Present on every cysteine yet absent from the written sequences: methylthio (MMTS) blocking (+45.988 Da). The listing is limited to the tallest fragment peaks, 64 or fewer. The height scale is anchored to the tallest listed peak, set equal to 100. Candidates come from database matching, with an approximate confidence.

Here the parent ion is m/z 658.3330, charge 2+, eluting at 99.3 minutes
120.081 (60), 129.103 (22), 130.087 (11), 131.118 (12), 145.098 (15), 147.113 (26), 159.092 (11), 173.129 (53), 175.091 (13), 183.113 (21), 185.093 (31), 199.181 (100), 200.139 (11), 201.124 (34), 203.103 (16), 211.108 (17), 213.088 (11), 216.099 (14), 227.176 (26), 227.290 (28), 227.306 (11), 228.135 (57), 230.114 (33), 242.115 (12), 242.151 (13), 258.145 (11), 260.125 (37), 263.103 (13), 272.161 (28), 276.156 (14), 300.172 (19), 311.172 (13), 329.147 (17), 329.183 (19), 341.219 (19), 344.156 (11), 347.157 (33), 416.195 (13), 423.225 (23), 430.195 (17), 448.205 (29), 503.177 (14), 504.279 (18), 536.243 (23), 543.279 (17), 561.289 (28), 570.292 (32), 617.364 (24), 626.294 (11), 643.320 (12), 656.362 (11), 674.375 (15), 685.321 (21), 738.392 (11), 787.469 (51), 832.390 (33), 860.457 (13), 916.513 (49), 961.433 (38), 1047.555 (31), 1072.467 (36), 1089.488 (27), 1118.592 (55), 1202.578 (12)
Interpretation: ILQEFDFFEK (99%)
Modifications: none
Elemental formula: C64H90N12O18
Backbone bonds with an ion: 9 of 9
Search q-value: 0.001
Precursor neutral mass: 1314.651 Da
Order not shown by the fragments: none
Fragment assignments:
  199.181 a2
  120.081 imm(F)
  961.433 y7
  1072.467 y8-17
  832.390 y6
  570.292 y4
  1089.488 y8
  147.113 y1
  227.176 b2
  536.243 y8-18^2
  423.225 y3
  129.103 y1-18
  685.321 y5
  276.156 y2
  1202.578 y9
  130.087 y1-17
  258.145 y2-18

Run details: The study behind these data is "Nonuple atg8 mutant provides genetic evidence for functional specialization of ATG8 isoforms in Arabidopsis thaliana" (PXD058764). Sample: Arabidopsis thaliana. Recorded for this sample: strain: Col-0; material: seedlings, 7-day-old; extract: streptavidin pull-down of biotinylated proteins, on-bead trypsin digest. Digestion of the proteins employed trypsin. Spectra were recorded on Orbitrap Exploris 480 using HCD fragmentation.